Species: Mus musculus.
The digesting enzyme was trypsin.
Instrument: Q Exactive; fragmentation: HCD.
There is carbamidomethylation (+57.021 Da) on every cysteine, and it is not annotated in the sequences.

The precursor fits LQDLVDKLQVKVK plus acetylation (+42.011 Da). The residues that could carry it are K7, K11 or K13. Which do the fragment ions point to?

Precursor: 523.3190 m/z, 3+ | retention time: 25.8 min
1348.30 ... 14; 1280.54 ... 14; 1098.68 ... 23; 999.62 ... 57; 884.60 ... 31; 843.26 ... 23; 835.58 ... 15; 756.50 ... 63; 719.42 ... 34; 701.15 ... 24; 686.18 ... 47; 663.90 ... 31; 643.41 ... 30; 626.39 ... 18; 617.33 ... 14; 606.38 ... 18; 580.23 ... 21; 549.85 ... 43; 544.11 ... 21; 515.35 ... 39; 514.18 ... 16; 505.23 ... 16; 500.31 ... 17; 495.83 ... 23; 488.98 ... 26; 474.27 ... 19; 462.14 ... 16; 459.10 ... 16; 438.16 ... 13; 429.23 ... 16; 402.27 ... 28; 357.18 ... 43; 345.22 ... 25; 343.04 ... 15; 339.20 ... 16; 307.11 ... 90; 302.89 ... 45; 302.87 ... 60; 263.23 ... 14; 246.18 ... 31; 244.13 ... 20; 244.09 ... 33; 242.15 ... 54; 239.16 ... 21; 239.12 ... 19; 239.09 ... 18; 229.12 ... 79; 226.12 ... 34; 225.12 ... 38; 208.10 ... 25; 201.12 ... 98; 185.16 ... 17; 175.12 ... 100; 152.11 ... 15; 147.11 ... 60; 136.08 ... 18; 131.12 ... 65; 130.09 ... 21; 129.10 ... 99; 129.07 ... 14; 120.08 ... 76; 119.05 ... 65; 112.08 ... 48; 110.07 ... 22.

With the modification on K11 there is a fit to y1 at 147.11 and y2 at 246.18; with it on K13 there is not. Judged by y4 at 515.35, y5 at 643.41 and y6 at 756.50, the fit is to K11 and not to K7. Localized to K11: LQDLVDKLQVK(ac)VK.

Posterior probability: 99%
Annotated peaks: y1 147.11; y2 246.18; y4 515.35; y5 643.41; y6 756.50; y7 884.60; y8 999.62; y8(2+) 500.31; y9 1098.68; y9(2+) 549.85; y10(2+) 606.38; y11(2+) 663.90; b2 242.15; b3 357.18; y1-H2O 129.10; y1-NH3 130.09; y5-NH3 626.39; y12-NH3(2+) 719.42; b2-NH3 225.12